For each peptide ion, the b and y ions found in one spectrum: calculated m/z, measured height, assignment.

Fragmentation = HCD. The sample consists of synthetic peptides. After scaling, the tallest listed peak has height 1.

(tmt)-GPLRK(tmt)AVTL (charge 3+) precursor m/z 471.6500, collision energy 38
132.102 (rel. 0.108) y1
233.150 (rel. 0.324) y2
287.192 (rel. 0.243) b1
327.218 (rel. 0.135) b4++
384.244 (rel. 0.054) b2
497.328 (rel. 1.000) b3
515.353 (rel. 0.027) y7++
541.366 (rel. 0.081) b6++
563.879 (rel. 0.162) y8++
653.430 (rel. 0.027) b4
760.513 (rel. 0.054) y5

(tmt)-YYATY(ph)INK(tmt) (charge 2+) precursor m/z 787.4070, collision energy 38
376.276 (rel. 0.490) y1
393.234 (rel. 1.000) b1
490.319 (rel. 0.470) y2
556.297 (rel. 0.670) b2
603.403 (rel. 0.250) y3
627.334 (rel. 0.420) b3
728.382 (rel. 0.300) b4
846.432 (rel. 0.110) y4
947.480 (rel. 0.180) y5
971.411 (rel. 0.150) b5
1018.517 (rel. 0.230) y6
1084.495 (rel. 0.100) b6
1181.581 (rel. 0.210) y7
1198.538 (rel. 0.070) b7

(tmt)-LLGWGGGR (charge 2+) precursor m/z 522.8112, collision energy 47
175.119 (rel. 0.630) y1
232.140 (rel. 0.090) y2
289.162 (rel. 0.100) y3
343.254 (rel. 1.000) b1
346.183 (rel. 0.240) y4
456.338 (rel. 0.470) b2
513.360 (rel. 0.740) b3
532.263 (rel. 0.120) y5
589.284 (rel. 0.360) y6
699.439 (rel. 0.090) b4
702.368 (rel. 0.410) y7
756.461 (rel. 0.130) b5
813.482 (rel. 0.060) b6

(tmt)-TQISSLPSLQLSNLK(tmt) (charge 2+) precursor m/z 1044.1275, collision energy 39
331.218 (rel. 0.500) b1
376.276 (rel. 0.740) y1
459.276 (rel. 1.000) b2
489.360 (rel. 0.370) y2
572.361 (rel. 0.500) b3
603.403 (rel. 0.300) y3
614.877 (rel. 0.010) y9++
659.393 (rel. 0.540) b4
690.435 (rel. 0.480) y4
746.425 (rel. 0.940) b5
803.519 (rel. 0.250) y5
859.509 (rel. 0.570) b6
931.577 (rel. 0.120) y6
956.561 (rel. 0.030) b7
1043.593 (rel. 0.120) b8
1131.693 (rel. 0.030) y8
1156.677 (rel. 0.050) b9
1228.746 (rel. 0.380) y9
1284.736 (rel. 0.060) b10
1341.830 (rel. 0.030) y10
1397.820 (rel. 0.010) b11
1428.862 (rel. 0.030) y11
1515.894 (rel. 0.040) y12

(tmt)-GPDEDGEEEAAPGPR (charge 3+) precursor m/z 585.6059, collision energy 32
175.119 (rel. 0.030) y1
213.627 (rel. 0.220) y4++
249.145 (rel. 0.010) y5++
272.172 (rel. 0.020) y2
287.192 (rel. 0.050) b1
329.193 (rel. 0.080) y3
426.246 (rel. 1.000) y4
497.283 (rel. 0.370) y5
499.271 (rel. 0.310) b3
568.320 (rel. 0.510) y6
628.314 (rel. 0.300) b4
697.363 (rel. 0.380) y7
743.341 (rel. 0.380) b5
800.362 (rel. 0.410) b6
826.405 (rel. 0.290) y8
929.405 (rel. 0.540) b7
955.448 (rel. 0.020) y9
1012.469 (rel. 0.030) y10
1058.448 (rel. 0.230) b8
1187.490 (rel. 0.060) b9
1258.527 (rel. 0.030) b10
1329.564 (rel. 0.030) b11